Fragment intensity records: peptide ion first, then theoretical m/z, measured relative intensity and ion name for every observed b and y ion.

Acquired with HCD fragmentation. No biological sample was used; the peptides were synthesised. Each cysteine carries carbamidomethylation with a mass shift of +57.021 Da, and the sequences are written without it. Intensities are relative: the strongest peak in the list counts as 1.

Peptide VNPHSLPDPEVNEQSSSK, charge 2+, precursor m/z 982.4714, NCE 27
214.119 0.035 (b_2)
321.177 0.014 (y_3)
408.209 0.041 (y_4)
448.230 0.103 (b_4)
535.262 0.119 (b_5)
536.267 0.026 (y_5)
648.346 0.251 (b_6)
665.310 0.016 (y_6)
779.353 0.038 (y_7)
827.389 0.047 (y_15++)
860.426 0.226 (b_8)
875.916 1.000 (y_16++)
878.421 0.034 (y_8)
909.419 0.011 (b_17++)
932.937 0.047 (y_17++)
1086.521 0.032 (b_10)
1104.517 0.427 (y_10)
1185.590 0.017 (b_11)
1219.544 0.015 (y_11)
1316.596 0.631 (y_12)
1429.681 0.111 (y_13)
1516.713 0.135 (y_14)

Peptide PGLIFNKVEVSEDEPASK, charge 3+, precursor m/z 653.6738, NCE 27
147.113 0.136 (y_1)
155.081 0.430 (b_2)
234.145 0.166 (y_2)
268.166 0.610 (b_3)
305.182 0.023 (y_3)
381.250 0.289 (b_4)
402.235 0.588 (y_4)
431.693 0.161 (y_8++)
435.266 0.134 (b_8++)
481.227 0.061 (y_9++)
499.787 0.203 (b_9++)
528.318 0.106 (b_5)
531.277 0.252 (y_5)
549.321 0.150 (b_10++)
592.837 0.070 (b_11++)
642.361 0.090 (b_6)
646.304 0.520 (y_6)
657.359 0.059 (b_12++)
659.330 0.221 (y_12++)
714.872 0.070 (b_13++)
716.352 0.132 (y_13++)
770.456 0.094 (b_7)
775.347 0.294 (y_7)
779.393 0.069 (b_14++)
789.886 0.570 (y_14++)
846.428 0.345 (y_15++)
862.379 1.000 (y_8)
869.524 0.057 (b_8)
902.970 0.160 (y_16++)
931.481 0.349 (y_17++)
961.447 0.359 (y_9)
998.567 0.082 (b_9)
1090.490 0.311 (y_10)
1097.635 0.052 (b_10)
1189.558 0.127 (y_11)
1317.653 0.032 (y_12)

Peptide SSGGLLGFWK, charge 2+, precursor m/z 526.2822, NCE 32
147.113 0.137 (y_1)
175.071 0.396 (b_2)
232.093 0.014 (b_3)
289.114 0.129 (b_4)
325.687 0.012 (y_5++)
333.192 0.424 (y_2)
382.229 0.009 (y_6++)
402.198 0.080 (b_5)
410.739 0.003 (y_7++)
480.261 0.133 (y_3)
482.766 0.009 (y_9++)
515.282 0.020 (b_6)
537.282 0.706 (y_4)
572.304 0.009 (b_7)
650.366 0.626 (y_5)
719.372 0.003 (b_8)
763.450 0.129 (y_6)
820.472 0.241 (y_7)
877.493 1.000 (y_8)
905.452 0.004 (b_9)
964.525 0.105 (y_9)

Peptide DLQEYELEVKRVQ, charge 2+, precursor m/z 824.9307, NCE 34
147.076 0.146 (y_1)
229.118 0.923 (b_2)
246.145 0.367 (y_2)
357.177 0.871 (b_3)
379.730 0.014 (y_6++)
402.246 0.618 (y_3)
436.272 0.131 (y_7++)
486.219 0.687 (b_4)
500.793 0.078 (y_8++)
530.341 0.691 (y_4)
582.325 0.211 (y_9++)
629.409 0.789 (y_5)
646.846 0.130 (y_10++)
649.283 0.123 (b_5)
702.362 0.407 (b_11++)
710.875 0.162 (y_11++)
751.896 0.021 (b_12++)
758.452 0.912 (y_6)
767.417 0.065 (y_12++)
778.325 0.107 (b_6)
871.536 1.000 (y_7)
891.409 0.034 (b_7)
1000.579 0.968 (y_8)
1020.452 0.022 (b_8)
1163.642 0.889 (y_9)
1292.684 0.387 (y_10)
1403.717 0.014 (b_11)
1420.743 0.012 (y_11)

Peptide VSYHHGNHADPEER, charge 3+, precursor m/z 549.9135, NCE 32
175.119 0.082 (y_1)
187.108 0.063 (b_2)
265.632 0.046 (y_4++)
304.162 0.213 (y_2)
427.194 0.073 (y_7++)
433.204 0.011 (y_3)
466.710 0.163 (b_8++)
484.215 0.018 (y_8++)
487.230 0.057 (b_4)
502.228 0.070 (b_9++)
512.726 0.087 (y_9++)
530.257 1.000 (y_4)
559.742 0.213 (b_10++)
581.255 0.386 (y_10++)
624.289 0.033 (b_5)
645.284 0.191 (y_5)
649.785 0.136 (y_11++)
672.789 0.021 (b_12++)
681.310 0.009 (b_6)
716.321 0.178 (y_6)
731.316 0.107 (y_12++)
737.311 0.014 (b_13++)
774.832 0.201 (y_13++)
795.353 0.053 (b_7)
853.380 0.027 (y_7)
967.423 0.022 (y_8)
1024.444 0.073 (y_9)
1118.476 0.018 (b_10)
1161.503 0.035 (y_10)

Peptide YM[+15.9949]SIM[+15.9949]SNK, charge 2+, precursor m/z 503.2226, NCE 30
147.113 0.084 (y_1)
261.156 0.045 (y_2)
311.106 0.176 (b_2)
348.188 0.091 (y_3)
398.138 0.050 (b_3)
421.691 0.098 (y_7++)
495.223 0.169 (y_4)
511.222 0.012 (b_4)
608.307 0.081 (y_5)
695.339 1.000 (y_6)
842.375 0.226 (y_7)

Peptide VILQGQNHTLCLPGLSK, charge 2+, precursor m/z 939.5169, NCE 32
147.113 0.152 (y_1)
213.160 0.424 (b_2)
234.145 0.366 (y_2)
326.244 0.104 (b_3)
347.229 0.074 (y_3)
404.250 0.121 (y_4)
444.255 0.016 (y_8++)
454.302 0.031 (b_4)
501.303 1.000 (y_5)
511.324 0.019 (b_5)
563.308 0.016 (y_10++)
614.387 0.128 (y_6)
620.329 0.096 (y_11++)
632.827 0.041 (b_11++)
689.369 0.017 (b_12++)
712.869 0.110 (y_13++)
753.425 0.014 (b_7)
774.418 0.106 (y_7)
776.899 0.032 (y_14++)
833.441 0.221 (y_15++)
889.983 0.028 (y_16++)
890.484 0.108 (b_8)
988.550 0.110 (y_9)
991.532 0.095 (b_9)
1125.609 0.084 (y_10)
1239.651 0.067 (y_11)
1264.647 0.137 (b_11)
1367.710 0.018 (y_12)
1377.731 0.177 (b_12)
1424.731 0.148 (y_13)
1531.805 0.032 (b_14)
1552.790 0.026 (y_14)
1644.889 0.027 (b_15)
1665.874 0.032 (y_15)